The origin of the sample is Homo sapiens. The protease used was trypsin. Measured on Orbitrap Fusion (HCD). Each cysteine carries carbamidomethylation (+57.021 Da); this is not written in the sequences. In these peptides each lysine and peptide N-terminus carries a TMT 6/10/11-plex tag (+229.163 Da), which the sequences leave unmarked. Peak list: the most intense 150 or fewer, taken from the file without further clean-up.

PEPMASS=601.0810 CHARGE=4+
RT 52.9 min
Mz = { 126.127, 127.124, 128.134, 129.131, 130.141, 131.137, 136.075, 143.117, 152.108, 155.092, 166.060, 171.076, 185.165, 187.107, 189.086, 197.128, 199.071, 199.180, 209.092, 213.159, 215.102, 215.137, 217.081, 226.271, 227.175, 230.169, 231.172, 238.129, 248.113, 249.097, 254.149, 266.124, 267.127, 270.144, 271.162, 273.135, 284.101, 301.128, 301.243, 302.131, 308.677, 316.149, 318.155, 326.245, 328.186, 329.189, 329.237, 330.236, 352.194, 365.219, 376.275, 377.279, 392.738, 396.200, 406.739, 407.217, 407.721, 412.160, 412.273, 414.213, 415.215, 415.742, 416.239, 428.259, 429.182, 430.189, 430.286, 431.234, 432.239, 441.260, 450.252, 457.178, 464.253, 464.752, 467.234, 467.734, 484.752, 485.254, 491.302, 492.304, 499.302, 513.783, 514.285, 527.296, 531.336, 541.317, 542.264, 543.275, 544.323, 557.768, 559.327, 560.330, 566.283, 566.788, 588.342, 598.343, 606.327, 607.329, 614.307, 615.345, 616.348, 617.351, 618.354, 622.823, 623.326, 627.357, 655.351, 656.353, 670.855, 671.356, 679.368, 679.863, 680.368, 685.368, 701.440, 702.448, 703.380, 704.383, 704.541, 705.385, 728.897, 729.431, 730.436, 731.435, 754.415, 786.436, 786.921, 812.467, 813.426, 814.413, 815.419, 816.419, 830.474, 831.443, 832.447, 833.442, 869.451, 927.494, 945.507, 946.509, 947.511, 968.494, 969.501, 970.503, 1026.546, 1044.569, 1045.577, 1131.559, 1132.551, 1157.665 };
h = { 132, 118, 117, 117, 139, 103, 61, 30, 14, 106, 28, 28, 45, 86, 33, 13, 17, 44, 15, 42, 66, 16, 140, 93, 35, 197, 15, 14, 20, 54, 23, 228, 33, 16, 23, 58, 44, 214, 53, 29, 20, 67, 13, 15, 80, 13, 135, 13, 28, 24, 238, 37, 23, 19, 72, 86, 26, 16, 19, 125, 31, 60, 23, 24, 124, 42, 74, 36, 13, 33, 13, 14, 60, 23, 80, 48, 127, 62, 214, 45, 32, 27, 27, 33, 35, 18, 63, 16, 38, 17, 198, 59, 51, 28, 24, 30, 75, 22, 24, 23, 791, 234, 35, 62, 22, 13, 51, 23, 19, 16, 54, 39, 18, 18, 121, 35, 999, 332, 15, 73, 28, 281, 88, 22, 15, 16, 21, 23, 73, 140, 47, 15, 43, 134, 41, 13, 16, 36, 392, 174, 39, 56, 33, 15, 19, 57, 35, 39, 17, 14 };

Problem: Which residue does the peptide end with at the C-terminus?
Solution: K, that is, lysine.

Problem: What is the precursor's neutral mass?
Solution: Neutral mass: 2400.295 Da; formula: (m/z − 1.00728) × 4.

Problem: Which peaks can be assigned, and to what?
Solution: 126.127 is reporter, 127.124 is reporter, 128.134 is reporter, 129.131 is reporter, 130.141 is reporter, 131.137 is reporter, 136.075 is imm. Y, 185.165 is int(VI-CO), 187.107 is int(DV-CO), 189.086 is int(TD-CO), 197.128 is int(LT-H2O), 199.071 is int(TD-H2O), 199.180 is int(IL-CO), 213.159 is int(VI), 215.102 is int(DV), 215.137 is int(LT), 217.081 is int(TD), 227.175 is int(IL), 230.169 is tag ion, 231.172 is tag ion isotope, 238.129 is int(HQ-CO), 266.124 is int(HQ), 267.127 is int(HQ) isotope, 273.135 is int(YH-CO), 301.128 is int(YH), 301.243 is a1, 302.131 is int(YH) isotope, 316.149 is int(TDV), 326.245 is int(VIL), 328.186 is int(DVI), 329.189 is int(DVI) isotope, 329.237 is b1, 352.194 is y4++, 376.275 is y1, 377.279 is y1 isotope, 407.217 is y5-H2O++, 407.721 is y5-H2O++ isotope, 412.273 is b2-H2O, 414.213 is int(LYH), 415.215 is int(LYH) isotope, 430.286 is b2, 484.752 is y6++, 485.254 is y6++ isotope, 491.302 is y2, 492.304 is y2 isotope, 527.296 is int(ILYH), 531.336 is a3, 541.317 is b3-H2O, 557.768 is y7-NH3++, 559.327 is b3, 560.330 is b3 isotope, 566.283 is y7++, 566.788 is y7++ isotope, 598.343 is b4-H2O, 606.327 is y3, 607.329 is y3 isotope, 614.307 is y8-NH3++, 616.348 is b4, 617.351 is b4 isotope, 618.354 is b4 2nd isotope, 622.823 is y8++, 623.326 is y8++ isotope, 670.855 is y9-NH3++, 671.356 is y9-NH3++ isotope, 679.368 is y9++, 685.368 is y4-H2O, 701.440 is a5, 702.448 is a5 isotope, 703.380 is y4, 704.383 is y4 isotope, 705.385 is y4 2nd isotope, 728.897 is y10++, 729.431 is b5, 730.436 is b5 isotope, 731.435 is b5 2nd isotope, 812.467 is b6-H2O, 813.426 is y5-H2O, 814.413 is y5-NH3, 815.419 is y5-NH3 isotope, 816.419 is y5-NH3 2nd isotope, 830.474 is b6, 831.443 is y5, 832.447 is y5 isotope, 927.494 is b7-H2O, 945.507 is b7, 946.509 is b7 isotope, 947.511 is b7 2nd isotope, 968.494 is y6, 969.501 is y6 isotope, 970.503 is y6 2nd isotope, 1044.569 is b8, 1045.577 is b8 isotope, 1131.559 is y7, 1157.665 is b9

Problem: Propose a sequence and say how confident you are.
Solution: VTEGLTDVILYHQPDDK, confident, 99%

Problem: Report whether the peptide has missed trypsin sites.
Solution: No site was missed.